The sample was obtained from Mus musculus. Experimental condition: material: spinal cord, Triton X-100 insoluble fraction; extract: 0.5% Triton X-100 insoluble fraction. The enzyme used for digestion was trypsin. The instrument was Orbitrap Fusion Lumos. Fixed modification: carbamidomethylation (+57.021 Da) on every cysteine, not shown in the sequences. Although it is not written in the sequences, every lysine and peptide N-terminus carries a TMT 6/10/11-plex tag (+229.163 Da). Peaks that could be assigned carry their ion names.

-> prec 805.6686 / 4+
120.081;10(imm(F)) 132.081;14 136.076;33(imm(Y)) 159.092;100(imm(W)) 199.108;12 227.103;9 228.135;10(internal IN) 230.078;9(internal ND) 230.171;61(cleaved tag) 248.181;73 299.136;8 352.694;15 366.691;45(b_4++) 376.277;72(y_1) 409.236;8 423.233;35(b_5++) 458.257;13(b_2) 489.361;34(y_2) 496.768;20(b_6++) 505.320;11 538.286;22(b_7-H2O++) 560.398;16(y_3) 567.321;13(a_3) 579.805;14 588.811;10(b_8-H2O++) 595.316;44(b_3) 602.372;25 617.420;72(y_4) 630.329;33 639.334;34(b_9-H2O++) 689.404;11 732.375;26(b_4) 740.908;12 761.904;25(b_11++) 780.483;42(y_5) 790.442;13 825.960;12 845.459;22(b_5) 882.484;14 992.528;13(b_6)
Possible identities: {"NNHHLFTTTINLNSMNDGWYGALK": 0.90}
Molecular formula: C138[13C]8H221N37[15N]2O41S; Theoretical neutral mass: 3218.6337 Da; Precursor mass error: +3.6 ppm; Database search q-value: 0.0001; From protein: Tight junction protein 1 (Tjp1, P39447); Organism: Mus musculus